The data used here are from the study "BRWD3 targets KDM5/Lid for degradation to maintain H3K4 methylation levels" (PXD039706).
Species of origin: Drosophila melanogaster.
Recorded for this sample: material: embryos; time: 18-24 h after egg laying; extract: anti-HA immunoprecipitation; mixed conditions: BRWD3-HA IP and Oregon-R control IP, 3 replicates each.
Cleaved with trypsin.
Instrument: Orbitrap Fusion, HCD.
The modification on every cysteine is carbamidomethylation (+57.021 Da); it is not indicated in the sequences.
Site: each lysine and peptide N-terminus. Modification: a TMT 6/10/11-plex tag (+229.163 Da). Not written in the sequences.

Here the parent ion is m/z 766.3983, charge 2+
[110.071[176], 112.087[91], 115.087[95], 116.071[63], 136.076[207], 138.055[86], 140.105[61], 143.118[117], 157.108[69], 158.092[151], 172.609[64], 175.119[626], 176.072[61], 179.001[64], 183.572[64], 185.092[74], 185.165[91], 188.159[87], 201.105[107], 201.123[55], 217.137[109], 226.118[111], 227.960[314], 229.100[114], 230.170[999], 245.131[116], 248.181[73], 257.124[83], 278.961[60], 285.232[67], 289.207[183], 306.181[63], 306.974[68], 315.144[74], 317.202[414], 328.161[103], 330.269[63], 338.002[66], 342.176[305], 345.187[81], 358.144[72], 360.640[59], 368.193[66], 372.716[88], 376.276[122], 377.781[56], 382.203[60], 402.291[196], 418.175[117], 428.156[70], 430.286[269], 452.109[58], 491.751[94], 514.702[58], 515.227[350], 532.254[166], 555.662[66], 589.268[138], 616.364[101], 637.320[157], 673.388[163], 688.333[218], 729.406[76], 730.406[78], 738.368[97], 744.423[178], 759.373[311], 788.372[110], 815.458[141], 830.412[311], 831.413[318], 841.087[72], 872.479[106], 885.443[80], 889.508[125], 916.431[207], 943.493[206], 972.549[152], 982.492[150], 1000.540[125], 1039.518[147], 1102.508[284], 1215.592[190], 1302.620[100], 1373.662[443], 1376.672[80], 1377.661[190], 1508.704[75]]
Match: SLWGAAGQPMER, high, 99%
Modified residues: only the fixed ones; Error: +0.3 ppm; Share of listed intensity explained: 44%; Taxon: Drosophila melanogaster
Marked peaks:
mz,ion
175.119,y1 +R
532.254,y4 +PME
788.372,y7 +AGQ
916.431,y9 +GA
1102.508,y10 +W
1215.592,y11 +L
317.202,b1 +S
430.286,b2 +L
616.364,b3 +W
673.388,b4 +G
744.423,b5 +A
815.458,b6 +A
872.479,b7 +G
1000.540,b8 +Q
157.108,y1-H2O
158.092,y1-NH3
418.175,y3-NH3
515.227,y4-NH3
289.207,a1
402.291,a2
972.549,a8
257.124,AGQ internal
315.144,WGA internal
328.161,AAGQ internal
358.144,PME internal
112.087,imm. R-NH3
230.170,tag ion